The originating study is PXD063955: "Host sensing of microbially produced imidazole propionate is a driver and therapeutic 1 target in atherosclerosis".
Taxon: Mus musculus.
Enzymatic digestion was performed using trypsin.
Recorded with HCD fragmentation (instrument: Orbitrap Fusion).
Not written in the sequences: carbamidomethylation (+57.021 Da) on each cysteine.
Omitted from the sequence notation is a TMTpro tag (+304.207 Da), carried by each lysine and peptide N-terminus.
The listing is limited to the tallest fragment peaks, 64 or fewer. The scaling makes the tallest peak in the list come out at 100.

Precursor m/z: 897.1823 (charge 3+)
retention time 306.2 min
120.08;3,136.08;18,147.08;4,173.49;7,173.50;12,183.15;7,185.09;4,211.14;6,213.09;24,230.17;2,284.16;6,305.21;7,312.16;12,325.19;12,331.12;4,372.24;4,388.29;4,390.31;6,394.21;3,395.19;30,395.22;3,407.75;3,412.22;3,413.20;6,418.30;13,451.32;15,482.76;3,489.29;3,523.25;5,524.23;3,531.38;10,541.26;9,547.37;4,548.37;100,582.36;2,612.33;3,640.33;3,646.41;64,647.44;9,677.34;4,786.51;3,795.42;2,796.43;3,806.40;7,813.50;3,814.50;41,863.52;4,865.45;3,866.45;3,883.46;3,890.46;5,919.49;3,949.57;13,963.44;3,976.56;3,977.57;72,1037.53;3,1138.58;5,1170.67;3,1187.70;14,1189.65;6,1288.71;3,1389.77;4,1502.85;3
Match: ILDPAYPDVTLPLNSEVPK [0.99]
Molecular formula: C112[13C]14H203N23[15N]4O36
Precursor error: +0.6 ppm
Intensity explained: 77%
Observed mass: 2688.525 Da
Fragment annotation:
ion	m/z
Imm-Y	136.08
int LP-28	183.15
int DP-28	185.09
int LP	211.14
int DP	213.09
cleaved tag	305.21
int PDV	312.16
int PLN	325.19
int NSE	331.12
a1	390.31
int PLNS	412.22
int PDVT	413.20
b1	418.30
y1	451.32
y6(2+)	489.29
b2	531.38
int PLNSE	541.26
y2	548.37
int PLNSEV	640.33
b3	646.41
y3	647.44
a5	786.51
b5	814.50
y5	863.52
a6	949.57
b6	977.57
y8-17	1170.67
y8	1187.70
b8	1189.65
b9	1288.71
b10	1389.77
b11	1502.85